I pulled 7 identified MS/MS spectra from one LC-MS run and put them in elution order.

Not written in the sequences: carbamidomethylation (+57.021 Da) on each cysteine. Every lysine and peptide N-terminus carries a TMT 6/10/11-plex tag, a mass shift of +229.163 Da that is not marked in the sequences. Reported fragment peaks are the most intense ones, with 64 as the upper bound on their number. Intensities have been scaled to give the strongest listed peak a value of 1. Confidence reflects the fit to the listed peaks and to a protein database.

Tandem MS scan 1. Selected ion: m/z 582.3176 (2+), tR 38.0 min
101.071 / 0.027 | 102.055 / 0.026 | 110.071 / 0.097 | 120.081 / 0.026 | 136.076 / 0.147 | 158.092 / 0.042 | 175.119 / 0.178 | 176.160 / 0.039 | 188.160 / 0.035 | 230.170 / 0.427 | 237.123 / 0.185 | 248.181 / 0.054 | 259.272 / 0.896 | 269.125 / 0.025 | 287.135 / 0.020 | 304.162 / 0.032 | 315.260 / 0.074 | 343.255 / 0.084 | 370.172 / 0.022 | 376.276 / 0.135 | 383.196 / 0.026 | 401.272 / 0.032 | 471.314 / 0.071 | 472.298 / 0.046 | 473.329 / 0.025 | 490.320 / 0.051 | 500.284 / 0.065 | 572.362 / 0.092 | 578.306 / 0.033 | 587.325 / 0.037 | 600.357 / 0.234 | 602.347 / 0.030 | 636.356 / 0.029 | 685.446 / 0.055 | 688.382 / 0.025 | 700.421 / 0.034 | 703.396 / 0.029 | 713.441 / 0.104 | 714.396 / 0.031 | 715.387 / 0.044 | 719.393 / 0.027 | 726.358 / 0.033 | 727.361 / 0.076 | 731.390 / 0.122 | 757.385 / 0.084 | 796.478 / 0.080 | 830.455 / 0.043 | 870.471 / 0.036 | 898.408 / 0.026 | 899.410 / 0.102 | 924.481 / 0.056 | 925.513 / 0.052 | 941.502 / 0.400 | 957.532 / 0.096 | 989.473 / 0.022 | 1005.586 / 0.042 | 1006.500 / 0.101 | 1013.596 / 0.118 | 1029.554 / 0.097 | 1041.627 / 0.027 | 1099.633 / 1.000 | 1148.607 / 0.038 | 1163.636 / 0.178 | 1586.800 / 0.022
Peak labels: 175.119 y1 +R, 304.162 y2 +E, 343.255 b1 +I, 471.314 b2 +Q, 600.357 b3 +E, 713.441 b4 +L, 158.092 y1-NH3, 287.135 y2-NH3, 500.284 y4-CH4SO, 757.385 y6-CH4SO, 796.478 b5-CH4SO, 315.260 a1, 572.362 a3, 685.446 a4, 1163.636 precursor, 101.071 immonium Q, 102.055 immonium E, 230.170 cleaved tag
Putative peptide: IQELM[+15.9949]ER, probable, 90%

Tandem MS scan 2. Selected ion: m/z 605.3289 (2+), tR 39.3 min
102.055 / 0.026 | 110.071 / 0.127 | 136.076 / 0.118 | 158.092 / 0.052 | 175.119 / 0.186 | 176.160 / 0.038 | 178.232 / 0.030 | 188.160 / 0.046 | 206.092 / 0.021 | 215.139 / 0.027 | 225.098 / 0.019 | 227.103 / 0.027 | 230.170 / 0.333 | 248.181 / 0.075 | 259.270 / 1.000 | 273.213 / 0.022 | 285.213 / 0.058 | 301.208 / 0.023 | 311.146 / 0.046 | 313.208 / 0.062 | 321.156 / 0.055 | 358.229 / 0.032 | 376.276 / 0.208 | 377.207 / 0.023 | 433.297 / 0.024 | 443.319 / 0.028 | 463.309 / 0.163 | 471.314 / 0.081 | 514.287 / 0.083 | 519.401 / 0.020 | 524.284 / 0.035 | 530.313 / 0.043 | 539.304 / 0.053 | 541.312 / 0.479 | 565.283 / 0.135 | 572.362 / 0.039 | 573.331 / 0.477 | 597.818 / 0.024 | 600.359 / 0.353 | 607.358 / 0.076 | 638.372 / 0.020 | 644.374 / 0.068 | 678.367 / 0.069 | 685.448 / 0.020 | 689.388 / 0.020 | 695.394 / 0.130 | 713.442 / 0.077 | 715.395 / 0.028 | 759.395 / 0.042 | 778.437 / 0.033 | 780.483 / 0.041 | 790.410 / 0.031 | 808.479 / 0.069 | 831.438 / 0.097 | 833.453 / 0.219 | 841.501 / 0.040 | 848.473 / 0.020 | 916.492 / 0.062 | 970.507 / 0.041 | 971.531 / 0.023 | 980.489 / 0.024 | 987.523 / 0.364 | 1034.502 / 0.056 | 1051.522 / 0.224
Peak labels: 175.119 y1 +R, 607.358 y5, 833.453 y7 +PE, 377.207 b1 +M[+15.9949], 759.395 b5, 158.092 y1-NH3, 321.156 y2-NH3, 539.304 b3-CH4SO, 638.372 b4-CH4SO, 695.394 b5-CH4SO, 808.479 b6-CH4SO, 573.331 precursor-CH4SO 2+, 102.055 immonium E, 136.076 immonium Y, 230.170 cleaved tag
Putative peptide: M[+15.9949]PEVGIYR, probable, 90%
Probable co-eluting peptide: GYDIVAGER (2+), giving 565.283 b3, 644.374 y6, 678.367 b4, 848.473 b6

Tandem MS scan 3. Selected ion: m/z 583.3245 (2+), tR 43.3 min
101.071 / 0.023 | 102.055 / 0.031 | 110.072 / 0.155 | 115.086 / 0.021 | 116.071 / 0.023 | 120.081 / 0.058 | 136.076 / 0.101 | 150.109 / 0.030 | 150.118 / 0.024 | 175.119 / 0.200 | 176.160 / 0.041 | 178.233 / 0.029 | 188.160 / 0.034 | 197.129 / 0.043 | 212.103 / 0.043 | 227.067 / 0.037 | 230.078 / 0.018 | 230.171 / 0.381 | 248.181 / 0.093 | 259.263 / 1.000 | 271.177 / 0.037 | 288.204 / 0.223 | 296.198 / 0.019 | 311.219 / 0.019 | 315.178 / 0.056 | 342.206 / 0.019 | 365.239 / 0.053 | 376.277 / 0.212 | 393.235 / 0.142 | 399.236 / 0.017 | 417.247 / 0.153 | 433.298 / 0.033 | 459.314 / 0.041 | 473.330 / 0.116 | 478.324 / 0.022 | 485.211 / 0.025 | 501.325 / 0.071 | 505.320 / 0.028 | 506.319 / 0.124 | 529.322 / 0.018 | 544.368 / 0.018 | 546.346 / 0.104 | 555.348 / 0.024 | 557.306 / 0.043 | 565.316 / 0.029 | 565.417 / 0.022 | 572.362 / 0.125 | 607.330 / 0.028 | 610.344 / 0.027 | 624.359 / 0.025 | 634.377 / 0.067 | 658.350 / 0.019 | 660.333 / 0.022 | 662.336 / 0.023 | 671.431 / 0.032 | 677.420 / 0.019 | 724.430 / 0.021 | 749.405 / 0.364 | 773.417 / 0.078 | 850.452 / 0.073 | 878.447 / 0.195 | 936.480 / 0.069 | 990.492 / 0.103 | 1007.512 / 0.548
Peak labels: 175.119 y1 +R, 288.204 y2 +L, 417.247 y3 +E, 660.333 y5 +QD, 773.417 y6 +I, 393.235 b1 +Y, 506.319 b2 +I, 634.377 b3 +Q, 749.405 b4 +D, 878.447 b5 +E, 271.177 y2-NH3, 399.236 y3-H2O, 365.239 a1, 478.324 a2, 850.452 a5, 101.071 immonium Q, 102.055 immonium E, 136.076 immonium Y, 230.171 cleaved tag
Putative peptide: YIQDELR, secure, 99%
Probable co-eluting peptide: IGTAVQECTPEGVR (3+), giving 501.325 b3, 557.306 y5, 572.362 b4, 658.350 y6, 671.431 b5

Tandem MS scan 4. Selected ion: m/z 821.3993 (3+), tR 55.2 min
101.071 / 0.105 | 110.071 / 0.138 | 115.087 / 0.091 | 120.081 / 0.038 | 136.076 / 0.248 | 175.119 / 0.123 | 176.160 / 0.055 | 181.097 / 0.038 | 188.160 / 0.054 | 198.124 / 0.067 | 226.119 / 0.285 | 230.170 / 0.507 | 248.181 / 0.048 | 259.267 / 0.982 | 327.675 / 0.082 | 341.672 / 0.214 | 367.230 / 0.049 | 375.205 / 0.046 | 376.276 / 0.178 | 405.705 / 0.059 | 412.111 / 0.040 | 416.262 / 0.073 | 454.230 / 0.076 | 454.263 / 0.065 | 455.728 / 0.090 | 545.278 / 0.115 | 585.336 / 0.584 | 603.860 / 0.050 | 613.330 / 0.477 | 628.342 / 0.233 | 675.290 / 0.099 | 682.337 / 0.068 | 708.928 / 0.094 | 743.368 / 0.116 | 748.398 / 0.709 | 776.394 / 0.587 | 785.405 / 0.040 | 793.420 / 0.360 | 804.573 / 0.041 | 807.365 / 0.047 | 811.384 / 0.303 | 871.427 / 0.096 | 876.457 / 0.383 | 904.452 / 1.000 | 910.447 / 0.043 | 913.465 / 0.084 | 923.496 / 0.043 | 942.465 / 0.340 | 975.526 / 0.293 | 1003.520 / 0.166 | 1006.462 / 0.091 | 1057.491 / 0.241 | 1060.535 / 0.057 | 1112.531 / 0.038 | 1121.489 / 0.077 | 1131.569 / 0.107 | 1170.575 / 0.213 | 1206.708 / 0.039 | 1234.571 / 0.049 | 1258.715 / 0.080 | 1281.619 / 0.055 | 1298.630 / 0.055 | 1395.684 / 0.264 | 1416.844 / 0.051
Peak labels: 175.119 y1 +R, 416.262 y3 +QL, 807.365 y6 +DM[+15.9949]E, 1006.462 y8 +AQ, 1121.489 y9 +D, 1234.571 y10 +L, 613.330 b3 +YGY, 776.394 b4 +Y, 904.452 b5 +Q, 1003.520 b6 +V, 628.342 y5-CH4SO, 743.368 y6-CH4SO, 871.427 y7-CH4SO, 942.465 y8-CH4SO, 1057.491 y9-CH4SO, 1170.575 y10-CH4SO, 1298.630 y11-CH4SO, 1395.684 y12-CH4SO, 454.230 int(PQLD), 101.071 immonium Q, 136.076 immonium Y, 230.170 cleaved tag
Putative peptide: YGYYQVPQLDAQDM[+15.9949]EQLR, secure, 99%

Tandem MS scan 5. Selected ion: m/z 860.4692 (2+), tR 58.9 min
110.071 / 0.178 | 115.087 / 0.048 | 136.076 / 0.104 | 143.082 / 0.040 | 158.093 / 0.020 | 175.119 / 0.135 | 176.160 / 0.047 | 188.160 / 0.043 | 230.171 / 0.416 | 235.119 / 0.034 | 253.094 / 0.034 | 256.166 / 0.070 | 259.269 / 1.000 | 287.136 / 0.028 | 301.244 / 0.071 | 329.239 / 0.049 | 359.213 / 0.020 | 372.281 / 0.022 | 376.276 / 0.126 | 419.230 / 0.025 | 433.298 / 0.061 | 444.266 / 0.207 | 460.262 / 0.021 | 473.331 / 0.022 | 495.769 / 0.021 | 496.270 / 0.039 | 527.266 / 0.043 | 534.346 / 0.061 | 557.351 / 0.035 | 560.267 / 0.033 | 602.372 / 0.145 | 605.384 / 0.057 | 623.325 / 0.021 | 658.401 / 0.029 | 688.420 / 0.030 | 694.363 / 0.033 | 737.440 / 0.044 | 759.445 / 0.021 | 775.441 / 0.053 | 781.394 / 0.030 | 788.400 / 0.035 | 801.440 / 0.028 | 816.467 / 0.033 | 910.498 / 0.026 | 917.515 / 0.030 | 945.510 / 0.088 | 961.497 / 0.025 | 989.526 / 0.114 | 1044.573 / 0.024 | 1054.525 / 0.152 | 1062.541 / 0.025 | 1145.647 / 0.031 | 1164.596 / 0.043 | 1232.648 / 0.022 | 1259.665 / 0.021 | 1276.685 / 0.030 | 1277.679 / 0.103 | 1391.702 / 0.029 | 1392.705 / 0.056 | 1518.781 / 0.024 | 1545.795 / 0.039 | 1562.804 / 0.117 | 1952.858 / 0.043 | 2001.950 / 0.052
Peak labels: 175.119 y1 +R, 961.497 y9, 1062.541 y10 +T, 1276.685 y12 +LT, 1391.702 y13 +D, 329.239 b1 +V, 444.266 b2 +D, 557.351 b3 +L, 658.401 b4 +T, 759.445 b5 +T, 816.467 b6 +G, 945.510 b7 +E, 1044.573 b8 +V, 158.093 y1-NH3, 287.136 y2-NH3, 301.244 a1, 917.515 a7, 230.171 cleaved tag
Putative peptide: VDLTTGEVTGTIER, secure, 99%

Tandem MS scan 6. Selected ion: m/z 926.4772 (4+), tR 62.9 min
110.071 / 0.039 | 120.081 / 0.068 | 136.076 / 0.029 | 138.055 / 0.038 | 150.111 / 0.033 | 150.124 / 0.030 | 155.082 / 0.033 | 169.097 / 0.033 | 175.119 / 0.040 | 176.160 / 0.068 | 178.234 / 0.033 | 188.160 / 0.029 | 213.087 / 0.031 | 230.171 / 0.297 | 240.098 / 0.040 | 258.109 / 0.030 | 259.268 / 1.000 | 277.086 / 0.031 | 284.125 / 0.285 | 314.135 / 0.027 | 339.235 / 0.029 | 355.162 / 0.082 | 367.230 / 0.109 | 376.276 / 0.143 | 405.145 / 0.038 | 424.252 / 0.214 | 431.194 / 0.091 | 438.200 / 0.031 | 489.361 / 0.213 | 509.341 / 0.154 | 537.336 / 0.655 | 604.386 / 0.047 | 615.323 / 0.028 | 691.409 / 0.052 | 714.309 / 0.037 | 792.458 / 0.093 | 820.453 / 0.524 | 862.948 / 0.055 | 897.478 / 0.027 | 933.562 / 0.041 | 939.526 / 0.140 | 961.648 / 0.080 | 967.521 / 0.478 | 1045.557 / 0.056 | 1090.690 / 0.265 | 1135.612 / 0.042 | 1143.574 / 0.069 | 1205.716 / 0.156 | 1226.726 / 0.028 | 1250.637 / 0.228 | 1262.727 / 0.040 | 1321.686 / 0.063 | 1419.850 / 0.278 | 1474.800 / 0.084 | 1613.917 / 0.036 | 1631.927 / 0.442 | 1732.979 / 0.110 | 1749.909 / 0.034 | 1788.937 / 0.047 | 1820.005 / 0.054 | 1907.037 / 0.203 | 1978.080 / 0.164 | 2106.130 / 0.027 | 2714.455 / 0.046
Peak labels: 376.276 y1 +K, 489.361 y2 +L, 604.386 y3 +D, 961.648 y4 +K, 1090.690 y5 +E, 1205.716 y6 +D, 1419.850 y8 +TI, 1631.927 y10 +PD, 1732.979 y11 +T, 1820.005 y12 +S, 1907.037 y13 +S, 1978.080 y14 +A, 2106.130 y15 +Q, 367.230 b1 +H, 424.252 b2 +G, 537.336 b3 +L, 691.409 b5 +PG, 820.453 b6 +E, 967.521 b7 +F, 1135.612 b9 +PA, 1250.637 b10 +D, 1321.686 b11 +A, 1613.917 y10-H2O, 339.235 a1, 509.341 a3, 792.458 a6, 939.526 a7, 155.082 int(PG), 169.097 int(PA), 213.087 int(PD), 240.098 int(EQ-H2O), 258.109 int(EQ), 277.086 int(M[+15.9949]E), 284.125 int(PGE), 314.135 int(TPD), 355.162 int(PADA), 405.145 int(M[+15.9949]EQ), 431.194 int(PGEF), 110.071 immonium H, 120.081 immonium F, 230.171 cleaved tag
Putative peptide: HGLPGEFPADAM[+15.9949]EQASSTPDTIDEKDLK, secure, 99%

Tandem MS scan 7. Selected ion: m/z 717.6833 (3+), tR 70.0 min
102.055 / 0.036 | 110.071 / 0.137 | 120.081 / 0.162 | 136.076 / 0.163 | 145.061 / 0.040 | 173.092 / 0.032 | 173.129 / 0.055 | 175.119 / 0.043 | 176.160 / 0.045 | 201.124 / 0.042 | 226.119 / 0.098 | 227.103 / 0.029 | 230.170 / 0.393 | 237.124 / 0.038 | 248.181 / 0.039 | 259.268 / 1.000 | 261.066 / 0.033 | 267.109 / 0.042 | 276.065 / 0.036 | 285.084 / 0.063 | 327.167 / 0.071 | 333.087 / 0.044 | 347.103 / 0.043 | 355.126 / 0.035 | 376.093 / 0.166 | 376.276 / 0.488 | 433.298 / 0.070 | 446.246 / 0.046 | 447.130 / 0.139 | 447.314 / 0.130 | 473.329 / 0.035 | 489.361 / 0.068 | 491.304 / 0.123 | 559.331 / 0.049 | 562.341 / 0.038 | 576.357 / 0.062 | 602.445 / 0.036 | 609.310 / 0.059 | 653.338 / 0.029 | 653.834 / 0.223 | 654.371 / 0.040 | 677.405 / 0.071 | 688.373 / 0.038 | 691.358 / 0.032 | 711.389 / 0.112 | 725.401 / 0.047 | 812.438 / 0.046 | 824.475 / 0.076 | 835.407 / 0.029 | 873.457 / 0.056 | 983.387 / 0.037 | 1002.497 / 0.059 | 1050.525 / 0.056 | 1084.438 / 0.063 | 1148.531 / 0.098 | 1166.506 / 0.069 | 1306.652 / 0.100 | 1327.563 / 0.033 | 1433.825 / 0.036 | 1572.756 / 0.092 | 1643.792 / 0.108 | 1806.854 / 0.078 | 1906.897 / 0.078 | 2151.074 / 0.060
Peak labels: 376.276 y1 +K, 433.298 y2 +G, 562.341 y3 +E, 725.401 y4 +Y, 446.246 b2 +TD, 609.310 b3 +Y, 835.407 b5 +PE, 1166.506 b8 +TDD, 102.055 immonium E, 120.081 immonium F, 136.076 immonium Y, 230.170 cleaved tag
Putative peptide: TDYPETDDLFYEGK, probable, 90%

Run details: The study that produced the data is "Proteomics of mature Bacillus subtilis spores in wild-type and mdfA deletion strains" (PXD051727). Taxon: Bacillus subtilis PY79. Conditions of this sample: strain: PY79; material: mature spores; extract: high pH reversed-phase peptide fraction; fraction: 2. Cleaved with trypsin. Data acquired on Orbitrap Fusion.